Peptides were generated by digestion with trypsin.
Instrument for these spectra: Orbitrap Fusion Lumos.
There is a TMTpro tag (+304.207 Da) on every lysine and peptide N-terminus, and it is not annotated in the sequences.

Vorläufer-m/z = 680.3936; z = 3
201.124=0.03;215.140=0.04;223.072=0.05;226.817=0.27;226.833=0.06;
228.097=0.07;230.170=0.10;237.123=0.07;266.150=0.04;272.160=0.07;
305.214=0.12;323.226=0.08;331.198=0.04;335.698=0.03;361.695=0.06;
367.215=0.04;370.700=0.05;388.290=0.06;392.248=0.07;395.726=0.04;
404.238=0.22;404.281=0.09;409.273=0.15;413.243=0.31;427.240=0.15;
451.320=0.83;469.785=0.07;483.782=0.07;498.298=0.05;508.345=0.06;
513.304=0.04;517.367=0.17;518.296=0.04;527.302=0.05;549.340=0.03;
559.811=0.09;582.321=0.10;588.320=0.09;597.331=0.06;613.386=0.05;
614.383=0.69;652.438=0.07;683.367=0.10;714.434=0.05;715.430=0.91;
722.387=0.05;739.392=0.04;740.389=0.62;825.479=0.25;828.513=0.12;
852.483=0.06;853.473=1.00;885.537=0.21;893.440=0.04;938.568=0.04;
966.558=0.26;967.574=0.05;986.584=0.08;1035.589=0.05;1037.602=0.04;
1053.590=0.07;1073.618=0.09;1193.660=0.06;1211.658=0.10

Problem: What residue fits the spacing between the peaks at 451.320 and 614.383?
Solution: The peaks are 163.063 apart, matching tyrosine (Y) with residue mass 163.063.

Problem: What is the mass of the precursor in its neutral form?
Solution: 2038.159 Da, which is the difference m/z − 1.00728 multiplied by 3.

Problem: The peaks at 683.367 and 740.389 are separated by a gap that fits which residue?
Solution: Taking the difference yields 57.022, in agreement with glycine (G), residue mass 57.021.

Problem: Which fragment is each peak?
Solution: y1 +K (451.320) | y2 +Y (614.383) | y3 +T (715.430) | y4 +I (828.513) | y5 +G (885.537) | y6 +T (986.584) | y7 +S (1073.618) | b1 +S (392.248) | b2 +W[+3.9949] (582.321) | b3 +T (683.367) | b4 +G (740.389) | b5 +L (853.473) | b6 +I (966.558) | b7 +S (1053.590) | b9 +TG (1211.658) | a5 (825.479) | a6 (938.568) | IS internal (201.124) | IT internal (215.140) | TGL internal (272.160) | cleaved tag (305.214)

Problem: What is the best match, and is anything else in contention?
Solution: SW[+3.9949]TGLISTGITYK
Estimated probability: 90%